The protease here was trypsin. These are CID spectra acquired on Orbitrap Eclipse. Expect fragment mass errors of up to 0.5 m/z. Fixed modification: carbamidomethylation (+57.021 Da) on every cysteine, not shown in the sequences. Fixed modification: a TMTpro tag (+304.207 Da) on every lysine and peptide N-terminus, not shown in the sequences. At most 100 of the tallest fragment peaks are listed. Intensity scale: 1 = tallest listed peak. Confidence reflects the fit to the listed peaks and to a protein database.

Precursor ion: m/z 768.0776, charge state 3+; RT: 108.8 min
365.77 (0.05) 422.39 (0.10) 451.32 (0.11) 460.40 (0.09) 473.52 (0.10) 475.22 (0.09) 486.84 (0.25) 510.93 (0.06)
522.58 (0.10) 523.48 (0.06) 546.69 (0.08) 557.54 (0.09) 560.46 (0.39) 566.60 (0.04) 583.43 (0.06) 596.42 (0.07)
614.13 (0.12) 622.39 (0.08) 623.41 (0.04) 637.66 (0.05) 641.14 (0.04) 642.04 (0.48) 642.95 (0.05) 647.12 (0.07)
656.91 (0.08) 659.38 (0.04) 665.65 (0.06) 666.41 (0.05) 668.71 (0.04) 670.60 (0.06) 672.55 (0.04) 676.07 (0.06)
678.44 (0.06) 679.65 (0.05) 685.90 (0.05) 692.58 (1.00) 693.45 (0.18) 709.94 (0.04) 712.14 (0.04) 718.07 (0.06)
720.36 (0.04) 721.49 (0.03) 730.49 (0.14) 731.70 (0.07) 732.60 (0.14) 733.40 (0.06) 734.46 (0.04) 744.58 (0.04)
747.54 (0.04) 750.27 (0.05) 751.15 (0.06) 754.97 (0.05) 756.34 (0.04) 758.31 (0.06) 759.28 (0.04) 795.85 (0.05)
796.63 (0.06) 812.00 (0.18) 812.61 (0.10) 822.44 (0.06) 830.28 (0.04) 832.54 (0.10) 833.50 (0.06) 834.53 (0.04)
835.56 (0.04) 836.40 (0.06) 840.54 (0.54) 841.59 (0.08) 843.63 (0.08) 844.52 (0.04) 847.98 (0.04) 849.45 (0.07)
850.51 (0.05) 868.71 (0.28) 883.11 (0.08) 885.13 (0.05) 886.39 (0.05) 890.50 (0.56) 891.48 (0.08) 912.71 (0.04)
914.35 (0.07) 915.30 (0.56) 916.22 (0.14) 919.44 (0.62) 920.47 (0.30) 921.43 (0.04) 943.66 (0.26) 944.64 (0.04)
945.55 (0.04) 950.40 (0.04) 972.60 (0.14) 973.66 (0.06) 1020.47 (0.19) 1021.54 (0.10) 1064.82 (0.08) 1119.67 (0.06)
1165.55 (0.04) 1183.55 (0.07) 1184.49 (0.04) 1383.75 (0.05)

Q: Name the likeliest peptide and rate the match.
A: AGLLALEFYTPEAFNWR [secure]

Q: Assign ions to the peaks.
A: 422.39 = b(6)^2, 460.40 = y(7)^2, 475.22 = y(3), 486.84 = b(7)^2, 510.93 = y(8)^2, 560.46 = b(8)^2, 622.39 = y(4), 623.41 = y(4) M+1, 642.04 = b(9)^2, 656.91 = y(10)-H2O^2, 659.38 = b(4), 692.58 = b(10)^2, 730.49 = b(5) or y(11)^2, 843.63 = b(6), 844.52 = b(6) M+1, 919.44 = y(7), 920.47 = y(7) M+1, 972.60 = b(7), 973.66 = b(7) M+1, 1020.47 = y(8), 1021.54 = y(8) M+1, 1064.82 = b(16)^2, 1119.67 = b(8), 1183.55 = y(9), 1184.49 = y(9) M+1, 1383.75 = b(10)